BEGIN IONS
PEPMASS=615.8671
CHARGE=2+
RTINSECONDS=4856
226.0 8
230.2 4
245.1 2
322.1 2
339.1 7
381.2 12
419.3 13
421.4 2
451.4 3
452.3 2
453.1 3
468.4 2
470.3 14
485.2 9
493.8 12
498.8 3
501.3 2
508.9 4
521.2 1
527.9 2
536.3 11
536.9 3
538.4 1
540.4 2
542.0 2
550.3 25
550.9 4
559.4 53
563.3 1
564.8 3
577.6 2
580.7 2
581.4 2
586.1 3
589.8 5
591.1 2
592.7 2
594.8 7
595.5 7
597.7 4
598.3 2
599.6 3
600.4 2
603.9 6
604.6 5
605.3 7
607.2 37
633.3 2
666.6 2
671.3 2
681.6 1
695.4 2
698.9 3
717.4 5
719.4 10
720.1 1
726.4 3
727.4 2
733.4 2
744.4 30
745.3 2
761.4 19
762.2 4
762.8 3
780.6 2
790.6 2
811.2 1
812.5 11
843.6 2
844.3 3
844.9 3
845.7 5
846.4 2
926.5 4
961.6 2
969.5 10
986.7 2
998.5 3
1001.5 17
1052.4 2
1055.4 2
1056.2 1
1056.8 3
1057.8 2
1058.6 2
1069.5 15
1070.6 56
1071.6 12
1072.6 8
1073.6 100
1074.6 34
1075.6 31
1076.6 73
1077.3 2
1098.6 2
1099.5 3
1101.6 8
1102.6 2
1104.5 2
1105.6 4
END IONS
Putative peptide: (tmtpro)-NWRPQLL 0.85
Monoisotopic mass: 1229.7205 Da | Error: -0.7 ppm | Order taken from the database: P4-Q5
Ions assigned: 419.3 b1, 470.3 y4, 493.8 b5++, 550.3 b6++, 605.3 b2, 607.2 parent-H2O++, 744.4 b3-NH3, 745.3 b3-NH3 isotope, 761.4 b3, 762.2 b3 isotope, 812.5 y6, 969.5 b5-NH3, 1099.5 b6

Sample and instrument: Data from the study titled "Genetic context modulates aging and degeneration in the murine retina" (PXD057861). Sample organism: Mus musculus. Recorded for this sample: material: retina; mixed conditions: nine mouse strains at 4, 12 and 18 months, both sexes, plus pooled carrier channel. The proteins were cleaved with trypsin. The fragmentation method was CID, and the measurements were made on Orbitrap Eclipse. Fragments were measured at unit resolution, so match them within 0.5 m/z.